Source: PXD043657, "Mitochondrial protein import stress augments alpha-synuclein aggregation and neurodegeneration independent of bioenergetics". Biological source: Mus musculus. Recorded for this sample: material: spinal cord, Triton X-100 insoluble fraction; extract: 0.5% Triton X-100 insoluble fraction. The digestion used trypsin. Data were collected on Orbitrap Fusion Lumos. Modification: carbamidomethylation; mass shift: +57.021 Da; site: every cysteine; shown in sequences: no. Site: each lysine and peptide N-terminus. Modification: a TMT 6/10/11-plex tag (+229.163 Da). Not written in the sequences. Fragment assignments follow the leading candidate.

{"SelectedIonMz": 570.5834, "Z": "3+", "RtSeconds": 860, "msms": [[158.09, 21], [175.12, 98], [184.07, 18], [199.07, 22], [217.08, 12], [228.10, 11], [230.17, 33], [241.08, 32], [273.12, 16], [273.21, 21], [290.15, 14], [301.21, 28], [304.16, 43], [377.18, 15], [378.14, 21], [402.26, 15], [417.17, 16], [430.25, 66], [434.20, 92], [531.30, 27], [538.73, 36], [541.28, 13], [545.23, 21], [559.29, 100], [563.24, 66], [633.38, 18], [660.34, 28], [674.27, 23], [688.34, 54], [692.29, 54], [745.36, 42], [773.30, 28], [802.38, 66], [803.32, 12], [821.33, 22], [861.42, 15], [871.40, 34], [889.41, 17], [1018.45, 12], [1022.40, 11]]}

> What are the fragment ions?
| m/z | ion |
|---|---|
| 175.12 | y1 +R |
| 290.15 | y2 +D |
| 377.18 | y3 +S |
| 434.20 | y4 +G |
| 563.24 | y5 +E |
| 692.29 | y6 +E |
| 821.33 | y7 +E |
| 1022.40 | y10 +GGS |
| 301.21 | b1 +A |
| 430.25 | b2 +E |
| 559.29 | b3 +E |
| 688.34 | b4 +E |
| 745.36 | b5 +G |
| 802.38 | b6 +G |
| 889.41 | b7 +S |
| 1018.45 | b8 +E |
| 158.09 | y1-NH3 |
| 273.12 | y2-NH3 |
| 417.17 | y4-NH3 |
| 545.23 | y5-H2O |
| 674.27 | y6-H2O |
| 803.32 | y7-H2O |
| 541.28 | b3-H2O |
| 871.40 | b7-H2O |
| 273.21 | a1 |
| 402.26 | a2 |
| 531.30 | a3 |
| 660.34 | a4 |
| 861.42 | a7 |
| 199.07 | int SE-H2O |
| 217.08 | int SE |
| 230.17 | whole tag |

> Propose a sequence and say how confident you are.
AEEEGGSEEEGSDR (almost certain)

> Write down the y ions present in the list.
y1, y2, y3, y4, y5, y6, y7 and y10.

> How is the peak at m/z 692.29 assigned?
m/z 692.29 is identified as y6, representing the last 6 residues (EEGSDR), charge 1+.